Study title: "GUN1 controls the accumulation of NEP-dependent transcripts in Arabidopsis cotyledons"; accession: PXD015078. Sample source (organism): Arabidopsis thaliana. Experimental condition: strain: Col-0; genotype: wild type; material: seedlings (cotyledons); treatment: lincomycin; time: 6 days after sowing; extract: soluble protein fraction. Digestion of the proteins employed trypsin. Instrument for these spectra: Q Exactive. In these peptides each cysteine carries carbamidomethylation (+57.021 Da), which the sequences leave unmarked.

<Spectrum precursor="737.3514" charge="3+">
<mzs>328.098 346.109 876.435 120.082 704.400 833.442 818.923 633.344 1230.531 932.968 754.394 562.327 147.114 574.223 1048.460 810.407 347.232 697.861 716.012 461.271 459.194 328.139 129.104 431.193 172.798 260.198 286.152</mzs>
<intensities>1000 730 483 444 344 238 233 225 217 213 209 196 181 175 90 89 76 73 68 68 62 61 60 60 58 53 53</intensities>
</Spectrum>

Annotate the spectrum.
120.082 = immonium F, 129.104 = y1-H2O, 147.114 = y1, 260.198 = y2, 286.152 = internal ER, 328.098 = b3-H2O, 346.109 = b3, 347.232 = y3, 459.194 = b4, 461.271 = y4, 562.327 = y5, 574.223 = b5, 633.344 = y11²⁺, 697.861 = y12²⁺, 704.400 = y7, 754.394 = y13²⁺, 810.407 = y14-NH3²⁺, 818.923 = y14²⁺, 833.442 = y8, 876.435 = y15²⁺, 932.968 = y16²⁺, 1230.531 = b10

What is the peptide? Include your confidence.
1. [Gln->pyro-Glu]-QSM[Oxidation]LDEIEREFEAATNSLK - 99%